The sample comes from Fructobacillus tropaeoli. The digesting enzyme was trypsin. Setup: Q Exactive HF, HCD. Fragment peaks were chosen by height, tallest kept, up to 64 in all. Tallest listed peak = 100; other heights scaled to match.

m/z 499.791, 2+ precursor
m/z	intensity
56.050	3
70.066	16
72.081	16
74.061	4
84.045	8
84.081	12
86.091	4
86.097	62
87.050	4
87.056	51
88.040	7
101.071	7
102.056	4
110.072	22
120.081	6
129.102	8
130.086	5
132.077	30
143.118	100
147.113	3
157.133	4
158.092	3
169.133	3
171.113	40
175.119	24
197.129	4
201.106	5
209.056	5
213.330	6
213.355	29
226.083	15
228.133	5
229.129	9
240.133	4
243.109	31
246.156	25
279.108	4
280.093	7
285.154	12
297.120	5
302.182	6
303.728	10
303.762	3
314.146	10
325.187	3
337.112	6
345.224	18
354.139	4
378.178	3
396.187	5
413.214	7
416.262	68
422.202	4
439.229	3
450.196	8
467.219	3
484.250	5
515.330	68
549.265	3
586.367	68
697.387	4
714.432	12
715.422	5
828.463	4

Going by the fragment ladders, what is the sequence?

Taking the precursor at m/z 499.791 with its charge of 2+, we get a neutral mass of 997.567 Da.

Starting from water plus a proton (19.018), the y series reads from the C-terminus:
y1 175.119: +156.101 = R
y2 246.156: +71.037 = A
y3 345.224: +99.068 = V
y4 416.262: +71.038 = A
y5 515.330: +99.068 = V
y6 586.367: +71.037 = A
y7 714.432: +128.065 = Q
y8 828.463: +114.031 = N
Remaining mass between the last y ion and MH+: 170.11 = possibly A + V, or G + L/I (order not shown)

From a start of one proton (1.007), the b ions read from the N-terminal end:
b2 171.113: +170.106 = possibly A + V, or G + L/I (order not shown)
b3 285.154: +114.041 = N
b4 413.214: +128.060 = Q
b5 484.250: +71.036 = A

Partial sequence: [170.106]NQAVAVAR.

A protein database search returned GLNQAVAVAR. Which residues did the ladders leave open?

170.106 = GL (calculated 170.106)
The whole peptide comes to 997.567 Da, against 997.567 measured.

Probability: 0.99
Fragment matches: {"V immonium": 72.081, "Q-NH3 immonium": 84.045, "L/I immonium": 86.097, "N immonium": 87.056, "Q immonium": 101.071, "a2+": 143.118, "y1-NH3+": 158.092, "b2+": 171.113, "y1+": 175.119, "internal-LN": 228.133, "y2-NH3+": 229.129, "internal-NQ": 243.109, "y2+": 246.156, "b3+": 285.154, "internal-NQA": 314.146, "y3+": 345.224, "b4-NH3+": 396.187, "b4+": 413.214, "y4+": 416.262, "b5+": 484.250, "y5+": 515.330, "y6+": 586.367, "y7+": 714.432, "y8+": 828.463}